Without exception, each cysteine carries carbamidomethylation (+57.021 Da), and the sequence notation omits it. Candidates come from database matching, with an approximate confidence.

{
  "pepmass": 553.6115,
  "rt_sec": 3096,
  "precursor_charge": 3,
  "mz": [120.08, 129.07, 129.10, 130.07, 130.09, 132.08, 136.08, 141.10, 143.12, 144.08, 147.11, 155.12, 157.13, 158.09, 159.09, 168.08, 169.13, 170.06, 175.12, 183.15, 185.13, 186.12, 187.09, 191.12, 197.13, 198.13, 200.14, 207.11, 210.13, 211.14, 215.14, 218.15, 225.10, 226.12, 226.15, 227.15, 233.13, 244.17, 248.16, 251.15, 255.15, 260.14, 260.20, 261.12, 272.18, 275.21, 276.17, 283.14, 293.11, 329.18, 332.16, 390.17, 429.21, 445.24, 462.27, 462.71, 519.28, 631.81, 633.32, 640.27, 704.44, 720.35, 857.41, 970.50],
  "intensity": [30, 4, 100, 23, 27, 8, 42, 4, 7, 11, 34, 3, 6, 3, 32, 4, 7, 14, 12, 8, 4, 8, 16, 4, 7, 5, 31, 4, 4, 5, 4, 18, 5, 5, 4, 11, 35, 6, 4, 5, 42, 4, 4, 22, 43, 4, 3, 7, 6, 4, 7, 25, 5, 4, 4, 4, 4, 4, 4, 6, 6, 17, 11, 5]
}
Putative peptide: WLPYEIHSNTAEAK, firm, 99%
Modifications: none
Monoisotopic mass: 1657.8100 Da
Error: +1.6 ppm
Share of listed intensity explained: 47%
Bonds covered: 8 of 13
From protein: Uncharacterized protein (TDE_2565, Q73K00)
Position in protein: 201-214
Precursor neutral mass: 1657.813 Da
Fragment annotation: 129.10 is y_1-H2O | 130.09 is y_1-NH3 | 136.08 is immonium Y | 147.11 is y_1 | 159.09 is immonium W | 218.15 is y_2 | 260.14 is y_5^2+ | 272.18 is a_2 | 329.18 is y_3-H2O | 390.17 is internal PYE | 429.21 is y_8^2+ | 519.28 is y_5 | 631.81 is y_11^2+ | 633.32 is y_6 | 720.35 is y_7 | 857.41 is y_8 | 970.50 is y_9

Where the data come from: The biological source of the sample is Treponema denticola ATCC 35405. Sample details: strain: ATCC 35405. Cleavage enzyme: trypsin. Acquired on Q Exactive.